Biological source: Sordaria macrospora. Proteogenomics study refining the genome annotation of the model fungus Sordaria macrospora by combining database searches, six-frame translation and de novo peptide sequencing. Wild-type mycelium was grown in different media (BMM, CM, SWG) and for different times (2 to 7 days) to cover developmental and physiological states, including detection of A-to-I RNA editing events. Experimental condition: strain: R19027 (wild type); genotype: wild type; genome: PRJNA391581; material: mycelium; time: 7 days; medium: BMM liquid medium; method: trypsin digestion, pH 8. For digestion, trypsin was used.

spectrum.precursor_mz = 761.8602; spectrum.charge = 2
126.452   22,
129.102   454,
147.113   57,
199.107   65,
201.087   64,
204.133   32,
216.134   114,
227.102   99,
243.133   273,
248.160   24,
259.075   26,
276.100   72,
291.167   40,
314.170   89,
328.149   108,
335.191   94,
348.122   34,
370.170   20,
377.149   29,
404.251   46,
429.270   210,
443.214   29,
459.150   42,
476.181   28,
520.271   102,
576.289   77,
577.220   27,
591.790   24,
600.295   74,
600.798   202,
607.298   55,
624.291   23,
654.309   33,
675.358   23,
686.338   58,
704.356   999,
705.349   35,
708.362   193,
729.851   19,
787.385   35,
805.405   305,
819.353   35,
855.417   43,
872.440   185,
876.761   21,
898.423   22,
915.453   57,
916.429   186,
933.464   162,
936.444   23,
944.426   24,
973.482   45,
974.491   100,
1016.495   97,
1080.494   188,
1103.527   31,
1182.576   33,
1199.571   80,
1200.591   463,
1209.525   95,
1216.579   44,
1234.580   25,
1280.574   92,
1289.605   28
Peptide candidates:
- IEAEM(ox)QTPSGQSTK | very high
Molecular formula: C61H103N17O26S | Bond coverage: 11 of 13 | Species: Sordaria macrospora
Peak assignments:
126.452   22 unassigned,
129.102   454 y1-H2O+,
147.113   57 y1+,
199.107   65 internal TP,
201.087   64 internal EA,
204.133   32 unassigned,
216.134   114 unassigned,
227.102   99 unassigned,
243.133   273 b2+,
248.160   24 y2+,
259.075   26 unassigned,
276.100   72 internal M(ox)Q,
291.167   40 unassigned,
314.170   89 b3+,
328.149   108 unassigned,
335.191   94 y3+,
348.122   34 internal AEM(ox),
370.170   20 internal PSGQ,
377.149   29 internal M(ox)QT,
404.251   46 unassigned,
429.270   210 unassigned,
443.214   29 b4+,
459.150   42 unassigned,
476.181   28 internal AEM(ox)Q,
520.271   102 y5+,
576.289   77 unassigned,
577.220   27 unassigned,
591.790   24 unassigned,
600.295   74 unassigned,
600.798   202 unassigned,
607.298   55 y6+,
624.291   23 unassigned,
654.309   33 b6-CH4SO+,
675.358   23 unassigned,
686.338   58 y7-H2O+,
704.356   999 y7+,
705.349   35 unassigned,
708.362   193 unassigned,
729.851   19 precursor-CH4SO++,
787.385   35 y8-H2O+,
805.405   305 y8+,
819.353   35 b7+,
855.417   43 unassigned,
872.440   185 unassigned,
876.761   21 unassigned,
898.423   22 unassigned,
915.453   57 y9-H2O+,
916.429   186 y9-NH3+,
933.464   162 y9+,
936.444   23 unassigned,
944.426   24 unassigned,
973.482   45 unassigned,
974.491   100 unassigned,
1016.495   97 y10-CH4SO+,
1080.494   188 y10+,
1103.527   31 unassigned,
1182.576   33 unassigned,
1199.571   80 unassigned,
1200.591   463 unassigned,
1209.525   95 unassigned,
1216.579   44 y12-CH4SO+,
1234.580   25 unassigned,
1280.574   92 y12+,
1289.605   28 unassigned